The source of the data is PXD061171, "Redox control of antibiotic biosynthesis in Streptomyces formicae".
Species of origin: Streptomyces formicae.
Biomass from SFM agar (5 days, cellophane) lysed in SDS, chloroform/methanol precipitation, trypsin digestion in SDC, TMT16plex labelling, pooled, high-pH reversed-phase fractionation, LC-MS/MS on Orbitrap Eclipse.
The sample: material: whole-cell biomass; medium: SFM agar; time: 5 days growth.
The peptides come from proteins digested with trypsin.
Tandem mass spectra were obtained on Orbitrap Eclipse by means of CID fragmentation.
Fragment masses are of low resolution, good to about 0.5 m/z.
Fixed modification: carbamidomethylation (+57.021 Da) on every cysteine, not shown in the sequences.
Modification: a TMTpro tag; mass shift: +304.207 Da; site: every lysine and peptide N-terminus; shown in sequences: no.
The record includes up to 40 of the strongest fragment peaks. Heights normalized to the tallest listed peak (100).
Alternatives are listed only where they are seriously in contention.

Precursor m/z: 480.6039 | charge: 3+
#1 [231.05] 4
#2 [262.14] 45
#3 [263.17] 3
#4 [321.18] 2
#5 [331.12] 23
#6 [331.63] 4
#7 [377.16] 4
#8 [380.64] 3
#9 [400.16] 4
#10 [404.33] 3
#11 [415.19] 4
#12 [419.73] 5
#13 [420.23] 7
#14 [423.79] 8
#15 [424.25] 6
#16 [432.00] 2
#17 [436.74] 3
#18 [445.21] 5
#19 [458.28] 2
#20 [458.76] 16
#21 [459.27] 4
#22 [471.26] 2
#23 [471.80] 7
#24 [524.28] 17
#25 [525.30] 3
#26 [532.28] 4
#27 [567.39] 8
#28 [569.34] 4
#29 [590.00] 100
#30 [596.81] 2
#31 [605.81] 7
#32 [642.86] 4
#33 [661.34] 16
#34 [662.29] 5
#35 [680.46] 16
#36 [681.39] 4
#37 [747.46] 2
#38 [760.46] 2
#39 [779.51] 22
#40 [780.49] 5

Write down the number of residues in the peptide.
Length: 9 residues.

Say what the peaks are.
y2	262.14
y3	377.16
y4	524.28
y5	661.34
y5^2+	331.12
y6	760.46
b1	404.33
b2	567.39
b3	680.46
b4	779.51
b5^2+	458.76
b7^2+	590.00
y4 isotope	525.30
y5 isotope	662.29
b3 isotope	681.39
b4 isotope	780.49

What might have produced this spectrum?
VYLVHFDSR
Assignment confidence: firm

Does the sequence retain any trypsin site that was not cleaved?
Zero missed sites.

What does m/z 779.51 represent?
The peak at m/z 779.51 belongs to b4, i.e. the first 4 residues (VYLV), charge 1+.

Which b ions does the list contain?
b1, b2, b3, b4, b5 and b7.

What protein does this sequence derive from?
TerD domain-containing protein (KY5_5934c, A0A291QH69), residues 46 to 54.